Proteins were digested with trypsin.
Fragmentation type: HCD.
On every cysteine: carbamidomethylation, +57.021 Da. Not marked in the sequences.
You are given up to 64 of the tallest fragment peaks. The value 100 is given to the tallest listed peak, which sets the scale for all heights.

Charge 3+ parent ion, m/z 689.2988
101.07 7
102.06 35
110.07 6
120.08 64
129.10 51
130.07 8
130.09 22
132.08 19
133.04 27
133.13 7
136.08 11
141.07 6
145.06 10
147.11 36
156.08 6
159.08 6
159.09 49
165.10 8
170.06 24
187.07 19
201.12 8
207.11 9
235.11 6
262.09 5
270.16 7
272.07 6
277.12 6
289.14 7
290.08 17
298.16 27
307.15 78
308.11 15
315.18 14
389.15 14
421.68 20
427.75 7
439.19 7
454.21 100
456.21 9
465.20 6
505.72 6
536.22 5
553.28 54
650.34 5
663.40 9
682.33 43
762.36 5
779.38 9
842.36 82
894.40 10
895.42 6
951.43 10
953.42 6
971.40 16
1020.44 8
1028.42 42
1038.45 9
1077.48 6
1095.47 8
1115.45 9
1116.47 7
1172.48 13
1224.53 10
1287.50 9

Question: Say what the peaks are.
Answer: 147.11 -> y1, 307.15 -> y2, 454.21 -> y3, 553.28 -> y4, 682.33 -> y5, 842.36 -> y6, 421.68 -> y6²⁺, 971.40 -> y7, 1028.42 -> y8, 1172.48 -> y10, 1287.50 -> y11, 315.18 -> b2, 650.34 -> b5, 779.38 -> b6, 894.40 -> b7, 951.43 -> b8, 1038.45 -> b9, 1095.47 -> b10, 1224.53 -> b11, 129.10 -> y1-H2O, 130.09 -> y1-NH3, 289.14 -> y2-H2O, 298.16 -> b2-NH3, 439.19 -> b7-NH3²⁺, 1077.48 -> b10-H2O, 145.06 -> int(GS), 159.08 -> int(GE-CO), 187.07 -> int(GE), 207.11 -> int(SF-CO), 235.11 -> int(SF), 262.09 -> int(EC-CO), 272.07 -> int(EC-H2O), 277.12 -> int(FE), 290.08 -> int(EC), 308.11 -> int(FC), 389.15 -> int(CEV), 465.20 -> int(TSFE), 536.22 -> int(CEVF), 102.06 -> imm(E), 120.08 -> imm(F), 133.04 -> imm(C(cam)), 159.09 -> imm(W)

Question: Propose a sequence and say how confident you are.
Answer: WKTSFEDGSGECEVFCK
Estimated confidence: 99%

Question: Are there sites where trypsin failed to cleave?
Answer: It contains 1, located after K2.

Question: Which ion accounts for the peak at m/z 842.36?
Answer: The ion y6 gives the peak at m/z 842.36; it corresponds to the last 6 residues (CEVFCK), charge 1+.

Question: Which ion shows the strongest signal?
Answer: m/z 454.21 is identified as y3, representing the last 3 residues (FCK), charge 1+.